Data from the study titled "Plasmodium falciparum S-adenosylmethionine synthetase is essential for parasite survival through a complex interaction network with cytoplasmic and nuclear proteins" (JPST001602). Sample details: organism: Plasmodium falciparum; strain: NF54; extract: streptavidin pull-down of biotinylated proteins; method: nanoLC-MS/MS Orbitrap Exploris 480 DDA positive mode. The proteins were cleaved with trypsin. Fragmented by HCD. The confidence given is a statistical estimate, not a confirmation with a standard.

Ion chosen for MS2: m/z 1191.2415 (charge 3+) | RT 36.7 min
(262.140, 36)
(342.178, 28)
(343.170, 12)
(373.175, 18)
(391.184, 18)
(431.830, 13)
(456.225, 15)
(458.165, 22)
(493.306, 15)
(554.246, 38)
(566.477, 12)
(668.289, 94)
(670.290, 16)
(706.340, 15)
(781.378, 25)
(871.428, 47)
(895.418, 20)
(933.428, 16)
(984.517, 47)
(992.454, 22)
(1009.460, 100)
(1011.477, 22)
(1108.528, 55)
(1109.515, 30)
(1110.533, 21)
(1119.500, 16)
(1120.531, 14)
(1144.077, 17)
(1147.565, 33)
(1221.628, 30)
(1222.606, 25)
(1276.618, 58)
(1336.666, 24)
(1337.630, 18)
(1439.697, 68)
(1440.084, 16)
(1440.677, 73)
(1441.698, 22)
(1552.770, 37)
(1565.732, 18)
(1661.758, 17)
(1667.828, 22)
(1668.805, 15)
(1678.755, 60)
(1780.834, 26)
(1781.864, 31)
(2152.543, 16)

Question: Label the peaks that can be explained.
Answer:
y2 +DK: 262.140
y3 +E: 391.184
y4 +Y: 554.246
y5 +N: 668.289
y6 +I: 781.378
y7 +N: 895.418
y8 +N: 1009.460
y9 +V: 1108.528
y10 +L: 1221.628
y14: 1678.755
b7: 871.428
b8 +I: 984.517
b9 +Y: 1147.565
b10 +E: 1276.618
b11 +Y: 1439.697
b12 +I: 1552.770
b14 +NN: 1780.834
y3-18: 373.175
y14-17: 1661.758
b18-18^2+: 1109.515
internal-INN: 342.178
internal-NNND: 458.165

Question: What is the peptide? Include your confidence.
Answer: ITYENIHIYEYINNINNNDLVNNINYEDK [99%]

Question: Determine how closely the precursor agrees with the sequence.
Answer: Calculation gives m/z 1191.2374, hence an error of +3.5 ppm.

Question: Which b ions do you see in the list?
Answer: b7, b8, b9, b10, b11, b12 and b14.